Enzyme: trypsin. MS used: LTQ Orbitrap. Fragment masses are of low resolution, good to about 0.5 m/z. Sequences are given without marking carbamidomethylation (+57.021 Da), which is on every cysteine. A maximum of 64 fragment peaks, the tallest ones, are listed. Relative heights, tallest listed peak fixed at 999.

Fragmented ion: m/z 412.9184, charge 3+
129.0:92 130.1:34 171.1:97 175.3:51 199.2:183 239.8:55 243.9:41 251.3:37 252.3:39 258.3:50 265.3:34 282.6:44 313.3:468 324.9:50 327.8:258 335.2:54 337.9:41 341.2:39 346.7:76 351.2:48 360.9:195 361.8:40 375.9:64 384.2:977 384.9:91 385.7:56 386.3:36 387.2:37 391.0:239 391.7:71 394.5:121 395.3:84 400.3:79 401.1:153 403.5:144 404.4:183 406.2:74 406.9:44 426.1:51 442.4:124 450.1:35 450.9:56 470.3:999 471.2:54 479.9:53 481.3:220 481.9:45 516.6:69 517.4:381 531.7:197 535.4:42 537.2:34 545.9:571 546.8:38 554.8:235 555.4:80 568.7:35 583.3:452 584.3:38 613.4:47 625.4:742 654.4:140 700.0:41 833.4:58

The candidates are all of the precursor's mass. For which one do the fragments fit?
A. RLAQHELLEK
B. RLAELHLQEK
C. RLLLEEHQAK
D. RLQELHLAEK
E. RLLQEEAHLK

Answer: B
The b and y ion matches total 6 for A, 13 for B, 3 for C, 4 for D and 3 for E.

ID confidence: very high, 99%
Labelled peaks:
129.0 → a1 or y1-H2O
171.1 → b3++
313.3 → a3
327.8 → y5++
341.2 → b3
360.9 → b6++
384.2 → y6++
387.2 → y3-NH3
404.4 → y3
442.4 → a4
470.3 → b4
471.2 → b4 isotope
481.3 → b8++
517.4 → y4
545.9 → b9++
583.3 → b5
584.3 → b5 isotope
654.4 → y5
833.4 → b7